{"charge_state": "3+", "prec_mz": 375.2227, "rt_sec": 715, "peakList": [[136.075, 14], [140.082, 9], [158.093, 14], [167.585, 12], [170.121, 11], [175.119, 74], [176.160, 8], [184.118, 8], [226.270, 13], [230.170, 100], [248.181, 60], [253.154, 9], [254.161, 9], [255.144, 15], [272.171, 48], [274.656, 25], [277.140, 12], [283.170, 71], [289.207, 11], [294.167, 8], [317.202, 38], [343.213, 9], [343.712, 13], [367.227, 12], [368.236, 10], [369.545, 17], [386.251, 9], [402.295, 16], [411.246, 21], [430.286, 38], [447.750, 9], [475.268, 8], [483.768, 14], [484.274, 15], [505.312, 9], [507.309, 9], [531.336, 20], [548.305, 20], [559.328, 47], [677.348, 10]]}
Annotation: {"y1-NH3": 158.093, "y1": 175.119, "tag ion": 230.170, "y2-H2O": 254.161, "y2-NH3": 255.144, "y2": 272.171, "y4-NH3²⁺": 274.656, "y4²⁺": 283.170, "a1": 289.207, "int(HR)": 294.167, "b1": 317.202, "parent-NH3³⁺": 369.545, "a2": 402.295, "y3-NH3": 411.246, "b2": 430.286, "a3": 531.336, "y4-NH3": 548.305, "b3": 559.328, "y5-NH3": 677.348}
Rank 1: (tmt)-SLEHRPR
Confidence: near certain
PTMs: a TMT 6/10/11-plex tag on the N-terminus
Matched intensity: 69%
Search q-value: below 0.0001
From protein: Mitotic checkpoint serine/threonine-protein kinase BUB1 beta (BUB1B, O60566)
Location: 318-324
Precursor neutral mass: 1122.646 Da
Order taken from the database: H4-R5

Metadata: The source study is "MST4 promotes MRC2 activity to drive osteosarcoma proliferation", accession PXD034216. This one is from Homo sapiens. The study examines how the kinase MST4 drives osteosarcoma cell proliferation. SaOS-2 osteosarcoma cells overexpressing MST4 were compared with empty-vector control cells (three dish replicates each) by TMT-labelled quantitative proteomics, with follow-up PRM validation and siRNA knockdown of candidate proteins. Conditions of this sample: strain: SaOS-2; material: osteosarcoma cells; tmt mix: MST4 overexpression and empty vector control, three replicates each. The peptides come from proteins digested with trypsin. Spectra were acquired by HCD fragmentation; the instrument was Orbitrap Fusion.